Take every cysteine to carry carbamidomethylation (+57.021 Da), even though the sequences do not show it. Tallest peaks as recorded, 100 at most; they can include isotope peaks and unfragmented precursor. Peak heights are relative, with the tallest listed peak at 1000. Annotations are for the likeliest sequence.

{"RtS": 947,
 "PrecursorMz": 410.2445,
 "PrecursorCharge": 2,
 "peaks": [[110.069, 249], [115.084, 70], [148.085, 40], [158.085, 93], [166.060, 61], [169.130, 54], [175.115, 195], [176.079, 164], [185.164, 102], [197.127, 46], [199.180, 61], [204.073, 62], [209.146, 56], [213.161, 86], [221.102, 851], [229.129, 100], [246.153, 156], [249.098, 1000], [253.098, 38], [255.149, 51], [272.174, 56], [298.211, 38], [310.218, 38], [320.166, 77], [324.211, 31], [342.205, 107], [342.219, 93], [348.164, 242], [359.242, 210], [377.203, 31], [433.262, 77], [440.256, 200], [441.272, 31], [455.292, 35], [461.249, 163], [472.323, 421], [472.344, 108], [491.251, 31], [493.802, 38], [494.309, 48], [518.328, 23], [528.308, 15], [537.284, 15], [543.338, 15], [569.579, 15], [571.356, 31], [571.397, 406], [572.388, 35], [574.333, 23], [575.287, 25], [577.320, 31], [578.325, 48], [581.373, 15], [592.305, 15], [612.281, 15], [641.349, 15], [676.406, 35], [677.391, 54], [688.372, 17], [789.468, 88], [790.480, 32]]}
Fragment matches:
- y1, 175.115
- int. VI-CO, 185.164
- int. VI, 213.161
- a2, 221.102
- y2-NH3, 229.129
- y2, 246.153
- b2, 249.098
- int. ILA, 298.211
- a3, 320.166
- y3-NH3, 342.219
- b3, 348.164
- y3, 359.242
- y4-NH3, 455.292
- b4, 461.249
- y4, 472.323
- y5, 571.397
- b5, 574.333
- b6-CH4SO, 581.373
Sequence: M(ox)TVILAR
How sure: 90%
Modifications: oxidation on M1
Chemical formula: C35H66N10O10S
Monoisotopic mass: 818.4684 Da
Matched intensity: 64%
Measured neutral mass: 818.474 Da
Termini: one end was not made by the enzyme

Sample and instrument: Recorded for this sample: organism: Mycobacterium bovis BCG; medium: Sauton medium; extract: SDS-PAGE gel band, in-gel trypsin digest. Protein cleavage by trypsin. The mass spectrometer used for acquisition was TripleTOF 5600.